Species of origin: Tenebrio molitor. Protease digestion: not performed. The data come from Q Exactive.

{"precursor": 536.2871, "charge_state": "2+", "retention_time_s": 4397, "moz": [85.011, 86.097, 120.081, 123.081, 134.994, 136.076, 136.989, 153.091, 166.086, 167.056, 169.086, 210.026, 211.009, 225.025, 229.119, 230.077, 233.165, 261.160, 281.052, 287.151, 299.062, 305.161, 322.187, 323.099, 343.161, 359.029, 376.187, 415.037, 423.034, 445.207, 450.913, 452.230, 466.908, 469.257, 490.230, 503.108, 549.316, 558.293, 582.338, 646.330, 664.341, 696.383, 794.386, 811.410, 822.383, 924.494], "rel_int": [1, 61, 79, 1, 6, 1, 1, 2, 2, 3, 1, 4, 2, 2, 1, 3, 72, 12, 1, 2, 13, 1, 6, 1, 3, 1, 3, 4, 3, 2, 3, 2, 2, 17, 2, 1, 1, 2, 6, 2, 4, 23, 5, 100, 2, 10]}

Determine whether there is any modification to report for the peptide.
No modifications to list.

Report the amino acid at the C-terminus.
Phenylalanine (F)

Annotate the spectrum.
811.410: y6
120.081: Imm-F
233.165: a2
86.097: Imm-L/I
696.383: y5
469.257: y3
261.160: b2
924.494: y7
582.338: y4
322.187: y2
794.386: y6-NH3
376.187: b3
343.161: internal-IDN
230.077: internal-DN
490.230: b4
452.230: y3-NH3
166.086: y1
305.161: y2-NH3
229.119: internal-ID

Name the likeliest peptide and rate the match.
FIDNIFRF
Match probability: 0.99
Lower-ranked matches: none

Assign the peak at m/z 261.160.
You are looking at b2 at m/z 261.160, which corresponds to the first 2 residues (FI), charge 1+.